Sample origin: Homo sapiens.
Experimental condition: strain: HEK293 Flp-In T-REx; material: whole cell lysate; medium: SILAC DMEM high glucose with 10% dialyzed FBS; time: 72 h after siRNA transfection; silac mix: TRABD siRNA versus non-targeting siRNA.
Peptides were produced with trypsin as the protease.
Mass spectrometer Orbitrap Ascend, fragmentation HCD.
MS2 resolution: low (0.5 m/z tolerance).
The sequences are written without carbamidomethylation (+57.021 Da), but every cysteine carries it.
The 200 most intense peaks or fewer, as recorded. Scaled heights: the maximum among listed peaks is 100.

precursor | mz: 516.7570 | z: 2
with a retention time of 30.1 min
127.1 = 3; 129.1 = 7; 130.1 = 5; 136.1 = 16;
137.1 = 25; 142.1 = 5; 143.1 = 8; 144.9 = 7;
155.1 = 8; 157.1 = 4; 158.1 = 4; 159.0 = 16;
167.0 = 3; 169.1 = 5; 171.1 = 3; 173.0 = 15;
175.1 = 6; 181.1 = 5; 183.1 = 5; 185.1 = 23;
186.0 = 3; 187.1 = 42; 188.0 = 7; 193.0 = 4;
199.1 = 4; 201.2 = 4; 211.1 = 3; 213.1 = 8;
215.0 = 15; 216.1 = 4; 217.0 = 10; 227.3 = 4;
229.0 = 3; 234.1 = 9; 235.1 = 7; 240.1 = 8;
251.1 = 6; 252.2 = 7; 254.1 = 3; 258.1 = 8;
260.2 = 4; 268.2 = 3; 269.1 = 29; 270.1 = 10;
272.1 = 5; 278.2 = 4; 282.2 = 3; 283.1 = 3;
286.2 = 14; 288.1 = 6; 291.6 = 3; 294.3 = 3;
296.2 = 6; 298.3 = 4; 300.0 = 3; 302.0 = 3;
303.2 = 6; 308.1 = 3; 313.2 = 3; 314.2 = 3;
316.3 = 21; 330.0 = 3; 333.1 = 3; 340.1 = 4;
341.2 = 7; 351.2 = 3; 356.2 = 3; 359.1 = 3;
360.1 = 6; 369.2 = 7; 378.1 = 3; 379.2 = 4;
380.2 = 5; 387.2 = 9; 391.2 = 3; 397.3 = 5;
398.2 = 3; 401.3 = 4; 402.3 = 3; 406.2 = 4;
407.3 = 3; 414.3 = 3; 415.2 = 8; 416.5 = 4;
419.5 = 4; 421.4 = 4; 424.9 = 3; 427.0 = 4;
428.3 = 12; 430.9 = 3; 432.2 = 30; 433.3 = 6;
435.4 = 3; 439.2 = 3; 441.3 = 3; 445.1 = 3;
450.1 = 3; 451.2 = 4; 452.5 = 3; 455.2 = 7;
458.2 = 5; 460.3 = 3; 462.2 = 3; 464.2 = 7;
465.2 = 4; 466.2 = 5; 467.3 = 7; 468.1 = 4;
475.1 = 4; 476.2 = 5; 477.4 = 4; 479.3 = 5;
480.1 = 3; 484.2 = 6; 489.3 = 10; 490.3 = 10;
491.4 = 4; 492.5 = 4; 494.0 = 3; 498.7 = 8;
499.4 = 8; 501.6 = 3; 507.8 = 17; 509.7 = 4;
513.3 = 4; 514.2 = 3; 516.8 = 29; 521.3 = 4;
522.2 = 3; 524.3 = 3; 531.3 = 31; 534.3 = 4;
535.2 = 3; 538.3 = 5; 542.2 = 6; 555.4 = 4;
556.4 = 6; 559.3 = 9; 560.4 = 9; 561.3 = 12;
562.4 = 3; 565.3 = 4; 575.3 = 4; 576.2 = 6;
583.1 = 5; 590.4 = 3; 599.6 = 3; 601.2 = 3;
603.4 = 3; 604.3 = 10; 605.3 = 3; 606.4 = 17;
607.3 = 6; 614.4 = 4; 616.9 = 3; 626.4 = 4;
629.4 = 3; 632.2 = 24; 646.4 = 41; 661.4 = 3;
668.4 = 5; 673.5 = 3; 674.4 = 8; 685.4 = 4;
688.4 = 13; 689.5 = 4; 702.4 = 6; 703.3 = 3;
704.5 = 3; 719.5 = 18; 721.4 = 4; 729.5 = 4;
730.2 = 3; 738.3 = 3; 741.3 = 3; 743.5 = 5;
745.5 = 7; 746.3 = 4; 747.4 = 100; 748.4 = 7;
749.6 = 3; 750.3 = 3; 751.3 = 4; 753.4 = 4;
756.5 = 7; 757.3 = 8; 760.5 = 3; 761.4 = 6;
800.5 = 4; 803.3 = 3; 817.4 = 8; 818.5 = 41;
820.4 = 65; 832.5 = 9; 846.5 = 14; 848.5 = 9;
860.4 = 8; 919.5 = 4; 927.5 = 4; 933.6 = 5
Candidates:
#1 DGLTDVYNK(+8)	99%
Modified residues: a heavy SILAC label on K9
Molecular formula: C38[13C]6H69N9[15N]2O17
Theoretical neutral mass: 1031.5015 Da
Precursor error: -2.0 ppm
Observed mass: 1031.499 Da
Order not shown by the fragments: D1-G2
Ion assignments: 136.1 Y immonium; 137.1 y(1)-H2O; 155.1 y(1); 173.0 b(2); 258.1 a(3); 268.2 b(3)-H2O; 269.1 y(2); 286.2 b(3); 369.2 b(4)-H2O; 387.2 b(4); 415.2 y(3)-NH3; 432.2 y(3); 433.3 y(3) isotope; 507.8 precursor-H2O 2+; 531.3 y(4); 646.4 y(5); 747.4 y(6); 748.4 y(6) isotope